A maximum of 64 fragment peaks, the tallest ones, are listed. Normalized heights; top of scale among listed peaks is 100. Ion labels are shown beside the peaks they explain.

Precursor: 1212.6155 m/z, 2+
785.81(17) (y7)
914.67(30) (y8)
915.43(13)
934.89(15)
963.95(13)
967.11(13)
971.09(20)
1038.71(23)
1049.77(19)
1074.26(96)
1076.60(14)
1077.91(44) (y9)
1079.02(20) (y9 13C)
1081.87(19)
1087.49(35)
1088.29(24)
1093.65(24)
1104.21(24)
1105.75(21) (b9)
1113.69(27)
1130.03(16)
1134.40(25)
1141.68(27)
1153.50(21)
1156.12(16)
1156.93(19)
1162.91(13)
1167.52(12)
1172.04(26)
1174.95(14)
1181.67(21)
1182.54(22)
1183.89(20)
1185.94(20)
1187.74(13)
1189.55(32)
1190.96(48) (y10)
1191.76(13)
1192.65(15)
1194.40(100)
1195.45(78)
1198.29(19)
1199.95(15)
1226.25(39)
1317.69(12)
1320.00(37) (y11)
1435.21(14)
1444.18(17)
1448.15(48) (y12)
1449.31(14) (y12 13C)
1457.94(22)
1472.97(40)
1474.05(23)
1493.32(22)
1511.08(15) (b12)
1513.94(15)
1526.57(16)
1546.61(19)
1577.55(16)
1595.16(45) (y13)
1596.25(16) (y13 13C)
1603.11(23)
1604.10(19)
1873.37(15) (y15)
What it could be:
1) ITYSSDYFQELYELAVELIK: 90%
Error: +0.7 ppm | Share of listed intensity explained: 23% | Cleavages seen: 8 of 19 | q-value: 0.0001 | Precursor neutral mass: 2423.216 Da

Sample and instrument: In terms of species, the sample is from Selaginella moellendorffii. Recorded for this sample: run type: fraction series; material: green tissue; extract: native protein extract, size exclusion chromatography; fraction: SEC fraction 20. Digestion protease: trypsin. Source instrument: Orbitrap Fusion Lumos. Expect fragment mass errors of up to 0.5 m/z.